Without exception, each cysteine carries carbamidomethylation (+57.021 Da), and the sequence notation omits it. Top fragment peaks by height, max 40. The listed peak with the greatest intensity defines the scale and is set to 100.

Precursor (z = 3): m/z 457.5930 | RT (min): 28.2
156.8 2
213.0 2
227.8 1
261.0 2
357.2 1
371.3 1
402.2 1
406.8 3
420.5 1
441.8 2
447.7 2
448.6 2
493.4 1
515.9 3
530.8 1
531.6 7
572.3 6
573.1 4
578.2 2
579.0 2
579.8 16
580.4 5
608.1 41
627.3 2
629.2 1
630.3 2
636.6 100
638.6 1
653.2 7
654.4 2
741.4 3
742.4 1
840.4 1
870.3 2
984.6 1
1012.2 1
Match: VGALRDEVEAAIK, probability 99%
Error: +0.5 ppm | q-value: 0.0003 | From protein: Polyribonucleotide nucleotidyltransferase (pnp, B2UNA9) | Organism: Akkermansia muciniphila
Interpreted peaks:
156.8 2 "b2"
213.0 2 "?"
227.8 1 "?"
261.0 2 "?"
357.2 1 "?"
371.3 1 "?"
402.2 1 "?"
406.8 3 "?"
420.5 1 "?"
441.8 2 "?"
447.7 2 "?"
448.6 2 "?"
493.4 1 "?"
515.9 3 "y9(2+)"
530.8 1 "?"
531.6 7 "?"
572.3 6 "y10(2+)"
573.1 4 "?"
578.2 2 "?"
579.0 2 "?"
579.8 16 "?"
580.4 5 "?"
608.1 41 "y11(2+)"
627.3 2 "y12-18(2+)"
629.2 1 "?"
630.3 2 "y6"
636.6 100 "y12(2+)"
638.6 1 "?"
653.2 7 "?"
654.4 2 "?"
741.4 3 "?"
742.4 1 "?"
840.4 1 "?"
870.3 2 "?"
984.6 1 "?"
1012.2 1 "?"

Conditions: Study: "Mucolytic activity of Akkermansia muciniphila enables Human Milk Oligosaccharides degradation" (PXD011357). In terms of species, the sample is from Akkermansia muciniphila ATCC BAA-835. Conditions of this sample: strain: Muc T (ATCC BAA-835); material: cells; genotype: wild type; medium: basal medium with 0.5% purified mucin; time: 15 h. Digestion enzyme: trypsin. Instrument: LTQ Orbitrap; fragmentation: CID. Low-resolution MS/MS; allow 0.5 m/z on fragment masses.